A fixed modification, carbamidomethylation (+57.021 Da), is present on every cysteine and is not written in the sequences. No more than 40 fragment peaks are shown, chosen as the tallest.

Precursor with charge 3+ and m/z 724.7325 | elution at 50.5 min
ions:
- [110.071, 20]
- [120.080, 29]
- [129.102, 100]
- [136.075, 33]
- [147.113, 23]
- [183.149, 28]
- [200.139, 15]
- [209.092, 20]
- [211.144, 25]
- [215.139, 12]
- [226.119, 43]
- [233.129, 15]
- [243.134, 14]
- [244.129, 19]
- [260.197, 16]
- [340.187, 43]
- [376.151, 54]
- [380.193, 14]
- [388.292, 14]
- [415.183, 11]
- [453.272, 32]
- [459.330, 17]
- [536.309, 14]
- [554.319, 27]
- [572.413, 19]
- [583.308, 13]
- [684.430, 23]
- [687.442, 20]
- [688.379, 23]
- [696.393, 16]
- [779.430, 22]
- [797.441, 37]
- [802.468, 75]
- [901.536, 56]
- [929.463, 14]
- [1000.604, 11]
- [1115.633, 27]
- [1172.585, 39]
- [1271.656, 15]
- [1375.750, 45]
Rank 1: DKPLELTPYDVVDDIAKLK
Estimated probability: 0.99
Modified residues: none
Molecular formula: C99H162N22O32
Precursor error: +1.4 ppm
Intensity explained: 86%
Cleavages seen: 14 of 18
Observed mass: 2171.176 Da
Order not fixed by the main ion series: D1-K2, P3-E5, P8-Y9
Peak assignments: y1-H2O+ = 129.102, immonium Y = 136.075, y1+ = 147.113, int PL-CO = 183.149, int AK = 200.139, int PL = 211.144, int LT = 215.139, b2-H2O+ = 226.119, int LE = 243.134, b2+ = 244.129, y2+ = 260.197, b6-NH3++ = 340.187, int PYD = 376.151, y3+ = 388.292, int DDIA = 415.183, int PLEL = 453.272, y4+ = 459.330, int PLELT = 554.319, y5+ = 572.413, b5+ = 583.308, y6+ = 687.442, y12++ = 688.379, b6+ = 696.393, b7-H2O+ = 779.430, b7+ = 797.441, y7+ = 802.468, y8+ = 901.536, y9+ = 1000.604, y10+ = 1115.633, b10+ = 1172.585, b11+ = 1271.656, y12+ = 1375.750

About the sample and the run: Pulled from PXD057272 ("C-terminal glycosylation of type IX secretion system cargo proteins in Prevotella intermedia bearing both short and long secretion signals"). Material from Prevotella intermedia ATCC 25611 = DSM 20706 was analysed. Experimental condition: strain: ATCC 25611; medium: brain-heart infusion and tryptic soy broth with hemin, vitamin K and cysteine; time: 24 h growth. Proteins were cut into peptides with trypsin. Note that the instrument was Orbitrap Fusion Lumos.